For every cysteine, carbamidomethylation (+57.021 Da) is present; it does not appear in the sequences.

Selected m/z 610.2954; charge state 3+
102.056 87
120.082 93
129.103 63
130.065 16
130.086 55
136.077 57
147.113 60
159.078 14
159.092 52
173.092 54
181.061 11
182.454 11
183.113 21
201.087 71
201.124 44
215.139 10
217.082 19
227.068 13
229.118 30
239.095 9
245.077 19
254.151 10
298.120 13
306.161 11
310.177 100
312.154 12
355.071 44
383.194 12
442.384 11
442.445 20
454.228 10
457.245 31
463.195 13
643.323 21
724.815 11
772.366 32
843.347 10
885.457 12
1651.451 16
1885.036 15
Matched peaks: 102.06 = imm. E | 120.08 = imm. F | 129.10 = y1-H2O | 130.09 = y1-NH3 | 136.08 = imm. Y | 147.11 = y1 | 159.08 = int. SA | 159.09 = imm. W | 173.09 = a2 | 183.11 = int. IS-H2O | 201.09 = b2 | 201.12 = int. IS | 217.08 = int. DE-CO | 227.07 = int. DE-H2O | 229.12 = int. ID | 245.08 = int. DE | 310.18 = y2 | 383.19 = b4-H2O | 454.23 = b5-H2O | 457.25 = y3 | 463.20 = int. EWF | 643.32 = y4 | 772.37 = y5 | 885.46 = y6
Proposed sequence: AEISAIDEDIEWFYK - near certain, 99%
Modifications: none
Chemical formula: C85H121N17O28
Calculated monoisotopic mass: 1827.8567 Da
Intensity explained: 81%
Backbone bonds with an ion: 7 of 14
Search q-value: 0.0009
Measured neutral mass: 1827.864 Da
Residues whose order the peaks leave open: A1-E2, I3-D9

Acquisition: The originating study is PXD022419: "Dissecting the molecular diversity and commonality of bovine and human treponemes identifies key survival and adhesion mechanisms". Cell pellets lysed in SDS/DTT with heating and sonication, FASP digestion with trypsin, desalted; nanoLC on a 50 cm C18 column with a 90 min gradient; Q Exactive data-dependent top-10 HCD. Experimental condition: material: cell pellet. The protein sample was treated with trypsin for digestion. The measurements were made on Q Exactive.